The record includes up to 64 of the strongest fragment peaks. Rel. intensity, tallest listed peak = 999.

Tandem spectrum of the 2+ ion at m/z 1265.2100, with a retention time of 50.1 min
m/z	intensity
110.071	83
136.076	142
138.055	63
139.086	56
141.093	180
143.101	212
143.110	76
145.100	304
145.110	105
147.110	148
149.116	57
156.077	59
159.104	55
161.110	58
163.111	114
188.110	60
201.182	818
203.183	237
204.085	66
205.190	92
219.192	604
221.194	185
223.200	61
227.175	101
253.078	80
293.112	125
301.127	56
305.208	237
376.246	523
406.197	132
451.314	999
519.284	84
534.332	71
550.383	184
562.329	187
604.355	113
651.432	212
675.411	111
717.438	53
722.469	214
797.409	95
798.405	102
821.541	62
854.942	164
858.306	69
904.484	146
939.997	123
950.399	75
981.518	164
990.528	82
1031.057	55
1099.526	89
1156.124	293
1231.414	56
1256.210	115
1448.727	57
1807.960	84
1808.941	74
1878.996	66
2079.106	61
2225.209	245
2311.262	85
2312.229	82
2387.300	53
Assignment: (itraq8)-AWLTEEREEFLVATVK(itraq8)
Posterior probability: 0.99
Modified residues: an iTRAQ 8-plex tag on the N-terminus and an iTRAQ 8-plex tag on K16
Elemental formula: C102[13C]14H185N27[15N]2O33
Matched intensity: 39%
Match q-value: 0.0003
Protein match: Peptidase M28 domain-containing protein (C7M84_012066, A0A423SZU1)
Location: 340-355
Organism: Penaeus vannamei
Neutral mass: 2528.405 Da
Marked peaks:
451.31,y1
550.38,y2
651.43,y3
722.47,y4
821.54,y5
376.25,b1
562.33,b2
675.41,b3
1448.73,b9
798.41,b10^2+
854.94,b11^2+
1807.96,b12
904.48,b12^2+
1879.00,b13
940.00,b13^2+
990.53,b14^2+
2079.11,b15
981.52,b14-18^2+
1031.06,b15-18^2+
534.33,a2
1256.21,precursor-18^2+

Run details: Organism(s): Penaeus vannamei. The proteins underwent trypsin digestion. The spectra were recorded on Q Exactive HF.